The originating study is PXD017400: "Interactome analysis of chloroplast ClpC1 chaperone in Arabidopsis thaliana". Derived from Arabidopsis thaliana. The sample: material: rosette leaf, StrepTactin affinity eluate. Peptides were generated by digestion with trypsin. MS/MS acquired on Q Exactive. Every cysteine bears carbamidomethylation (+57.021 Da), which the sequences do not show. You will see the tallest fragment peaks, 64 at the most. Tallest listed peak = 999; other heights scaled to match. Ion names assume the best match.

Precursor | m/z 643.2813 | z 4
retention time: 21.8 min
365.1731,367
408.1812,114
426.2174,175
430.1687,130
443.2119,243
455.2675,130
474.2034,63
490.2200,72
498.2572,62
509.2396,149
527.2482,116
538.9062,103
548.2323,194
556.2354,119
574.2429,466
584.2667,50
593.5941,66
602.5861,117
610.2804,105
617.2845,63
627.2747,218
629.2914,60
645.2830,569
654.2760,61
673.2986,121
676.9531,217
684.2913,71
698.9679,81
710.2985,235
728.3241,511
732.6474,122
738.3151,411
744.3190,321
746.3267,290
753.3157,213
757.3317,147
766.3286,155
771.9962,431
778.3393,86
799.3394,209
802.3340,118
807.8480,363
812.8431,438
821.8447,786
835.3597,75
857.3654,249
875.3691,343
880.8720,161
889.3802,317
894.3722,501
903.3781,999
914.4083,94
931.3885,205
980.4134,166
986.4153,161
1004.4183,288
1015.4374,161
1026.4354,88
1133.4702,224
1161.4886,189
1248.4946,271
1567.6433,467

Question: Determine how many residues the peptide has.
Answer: 23 residues in total.

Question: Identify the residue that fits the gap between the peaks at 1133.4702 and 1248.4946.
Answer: The observed gap, 115.0244, agrees with the residue mass of aspartate (D), 115.0269.

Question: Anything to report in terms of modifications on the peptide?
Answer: No, none to report.

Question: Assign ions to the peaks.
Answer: 903.3781 = b15^2, 821.8447 = b14^2, 645.2830 = b6, 728.3241 = b7-18, 894.3722 = b15-18^2, 574.2429 = b5, 812.8431 = b14-18^2, 875.3691 = b8, 744.3190 = b13-18^2, 746.3267 = b7, 1004.4183 = b9, 1248.4946 = b11, 857.3654 = b8-18, 1133.4702 = b10, 627.2747 = b6-18, 753.3157 = b13^2, 548.2323 = b14^3, 980.4134 = b17^2, 986.4153 = b9-18, 556.2354 = b5-18, 602.5861 = b15^3, 617.2845 = a6

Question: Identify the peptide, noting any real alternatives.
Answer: HTFGMATEEEDKEHYPGSTTTTT (99%)

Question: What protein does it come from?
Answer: Late embryogenesis abundant protein 29 (LEA29, Q9LW12), residues 187 to 209 (not unique: other genes encoding it, 1).

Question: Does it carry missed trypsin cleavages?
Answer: 1: after K12.

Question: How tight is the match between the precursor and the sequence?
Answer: The m/z calculates to 643.2801, so the error is +1.8 ppm.

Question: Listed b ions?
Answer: b5, b6, b7, b8, b9, b10, b11, b13, b14, b15 and b17.